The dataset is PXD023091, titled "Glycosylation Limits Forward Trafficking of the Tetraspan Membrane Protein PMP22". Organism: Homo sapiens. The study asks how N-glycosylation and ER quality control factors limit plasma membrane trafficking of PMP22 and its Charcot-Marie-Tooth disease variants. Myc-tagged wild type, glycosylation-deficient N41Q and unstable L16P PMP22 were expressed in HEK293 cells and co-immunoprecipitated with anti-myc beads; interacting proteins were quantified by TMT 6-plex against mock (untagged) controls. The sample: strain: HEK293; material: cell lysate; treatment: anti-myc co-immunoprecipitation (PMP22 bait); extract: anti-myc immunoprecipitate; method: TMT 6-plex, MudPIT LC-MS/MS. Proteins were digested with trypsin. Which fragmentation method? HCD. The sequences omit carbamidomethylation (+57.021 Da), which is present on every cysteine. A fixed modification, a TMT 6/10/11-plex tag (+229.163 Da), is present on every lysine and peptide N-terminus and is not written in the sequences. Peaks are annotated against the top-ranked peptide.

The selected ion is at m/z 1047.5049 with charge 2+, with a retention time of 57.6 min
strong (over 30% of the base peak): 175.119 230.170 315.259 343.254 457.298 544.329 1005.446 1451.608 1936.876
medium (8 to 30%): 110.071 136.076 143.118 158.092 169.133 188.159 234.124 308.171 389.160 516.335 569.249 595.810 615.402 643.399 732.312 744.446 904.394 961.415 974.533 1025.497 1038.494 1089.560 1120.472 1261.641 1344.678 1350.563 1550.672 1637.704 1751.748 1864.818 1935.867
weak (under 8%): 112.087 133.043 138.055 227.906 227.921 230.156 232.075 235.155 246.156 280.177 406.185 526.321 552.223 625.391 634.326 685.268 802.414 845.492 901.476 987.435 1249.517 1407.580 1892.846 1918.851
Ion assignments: y1+ 175.119; y2+ 246.156; y3+ 406.185; y4+ 569.249; y5+ 732.312; y7+ 904.394; y8+ 1005.446; y9+ 1120.472; y10+ 1249.517; y11+ 1350.563; y12+ 1451.608; y13+ 1550.672; y14+ 1637.704; y15+ 1751.748; b1+ 343.254; b2+ 457.298; b3+ 544.329; b4+ 643.399; b5+ 744.446; b6+ 845.492; b7+ 974.533; b8+ 1089.560; b10+ 1261.641; y1-NH3+ 158.092; y3-NH3+ 389.160; y4-NH3+ 552.223; y8-H2O+ 987.435; b3-H2O+ 526.321; b4-H2O+ 625.391; b11-H2O+ 1344.678; a1+ 315.259; a3+ 516.335; a4+ 615.402; precursor-H2O++ 1038.494; internal CA 232.075; Imm-R-NH3 112.087; Imm-C(cam) 133.043; Imm-Y 136.076; cleaved tag 230.170
First choice: LNSVTTEDTATYYCAR [0.99]
PTMs: only the fixed ones; Chemical formula: C86[13C]4H141N22[15N]O32S; Monoisotopic mass: 2092.9938 Da; Error: +0.7 ppm; Matched intensity: 74%; Backbone bonds with an ion: 15 of 15; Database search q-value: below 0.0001; Precursor neutral mass: 2092.995 Da; Residues whose order the peaks leave open: none